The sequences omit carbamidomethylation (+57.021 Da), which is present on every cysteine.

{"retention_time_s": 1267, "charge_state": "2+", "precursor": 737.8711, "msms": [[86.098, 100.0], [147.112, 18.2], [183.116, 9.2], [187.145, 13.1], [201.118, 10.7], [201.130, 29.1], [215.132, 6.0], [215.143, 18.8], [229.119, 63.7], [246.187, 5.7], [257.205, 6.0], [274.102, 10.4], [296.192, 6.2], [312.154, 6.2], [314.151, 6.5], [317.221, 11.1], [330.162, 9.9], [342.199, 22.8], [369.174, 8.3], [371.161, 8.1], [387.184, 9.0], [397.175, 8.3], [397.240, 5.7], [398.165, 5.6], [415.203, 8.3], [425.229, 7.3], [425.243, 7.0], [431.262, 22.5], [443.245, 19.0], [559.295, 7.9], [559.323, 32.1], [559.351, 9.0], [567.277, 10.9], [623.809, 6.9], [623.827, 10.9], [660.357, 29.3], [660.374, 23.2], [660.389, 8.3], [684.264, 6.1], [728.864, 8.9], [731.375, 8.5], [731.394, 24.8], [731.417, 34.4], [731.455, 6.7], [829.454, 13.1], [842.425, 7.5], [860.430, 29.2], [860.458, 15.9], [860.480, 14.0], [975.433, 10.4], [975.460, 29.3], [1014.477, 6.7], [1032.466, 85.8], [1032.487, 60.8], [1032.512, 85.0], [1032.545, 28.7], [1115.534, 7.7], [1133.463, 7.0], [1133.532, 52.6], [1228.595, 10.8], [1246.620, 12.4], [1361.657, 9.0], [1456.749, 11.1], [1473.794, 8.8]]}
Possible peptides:
1. LDLTGDEATGANAVK	firm
PTMs: none
Monoisotopic mass: 1473.7311 Da
Precursor error: -2.3 ppm
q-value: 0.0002
Organism: Streptomyces globisporus
Peak labels: y1 +K (147.112); y3 +AV (317.221); y4 +N (431.262); y6 +GA (559.323); y7 +T (660.374); y8 +A (731.394); y9 +E (860.458); y10 +D (975.460); y11 +G (1032.487); y12 +T (1133.532); y12^2 (567.277); y13 +L (1246.620); y13^2 (623.809); y14 +D (1361.657); b2 +LD (229.119); b3 +L (342.199); b4 +T (443.245); y9-18 (842.425); y11-18 (1014.477); y12-18 (1115.534); y13-18 (1228.595); b4-18 (425.243); p-18^2 (728.864); int(TGD) (274.102); int(DLT-18) (312.154); int(DLT) (330.162); int(DLTG) (387.184); imm L/I (86.098)

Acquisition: Derived from Streptomyces globisporus. Sample details: material: mycelium; setting: rhizosphere isolate of wild medicinal plants; medium: ISP-4 broth; time: 3 days growth; extract: intracellular proteins, tryptic digest. For digestion, trypsin was used. Note that the instrument was TripleTOF 5600.